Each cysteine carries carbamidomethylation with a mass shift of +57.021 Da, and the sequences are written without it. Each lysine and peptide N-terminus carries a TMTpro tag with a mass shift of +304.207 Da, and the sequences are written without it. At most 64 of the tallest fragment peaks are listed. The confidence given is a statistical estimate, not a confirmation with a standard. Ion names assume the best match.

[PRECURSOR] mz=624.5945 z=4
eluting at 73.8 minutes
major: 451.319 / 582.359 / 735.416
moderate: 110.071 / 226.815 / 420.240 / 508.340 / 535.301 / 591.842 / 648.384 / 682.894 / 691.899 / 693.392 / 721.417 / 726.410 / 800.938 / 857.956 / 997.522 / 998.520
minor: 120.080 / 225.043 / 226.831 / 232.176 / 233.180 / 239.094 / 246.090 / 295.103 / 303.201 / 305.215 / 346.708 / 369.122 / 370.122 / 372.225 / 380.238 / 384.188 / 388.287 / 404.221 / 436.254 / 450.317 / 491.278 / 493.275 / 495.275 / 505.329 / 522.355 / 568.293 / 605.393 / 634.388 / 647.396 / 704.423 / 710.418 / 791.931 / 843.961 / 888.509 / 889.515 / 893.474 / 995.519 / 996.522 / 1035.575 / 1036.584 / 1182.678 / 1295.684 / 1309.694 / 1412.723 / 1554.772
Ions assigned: 451.319 y1 +K; 582.359 y2 +M; 710.418 y3 +Q; 420.240 b1 +D; 535.301 b7++; 1182.678 b8 +L; 591.842 b8++; 648.384 b9++ +I; 691.899 b10++ +S; 735.416 b11++ +S; 800.938 b12++ +M; 857.956 b13++ +N; 893.474 b14++ +A; 693.392 y3-NH3; 1295.684 y9-H2O; 682.894 b10-H2O++; 726.410 b11-H2O++; 791.931 b12-H2O++; 246.090 int(MN); 305.215 whole tag
Putative peptide: DVRPPAELISSMNAQMK
ID confidence: 99%
Mods: only the fixed ones | Error: -1.8 ppm | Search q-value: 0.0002 | Precursor neutral mass: 2494.349 Da | Order not fixed by the main ion series: V2-E7

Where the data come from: The protein sample was treated with trypsin for digestion. Data acquired on Orbitrap Fusion Lumos.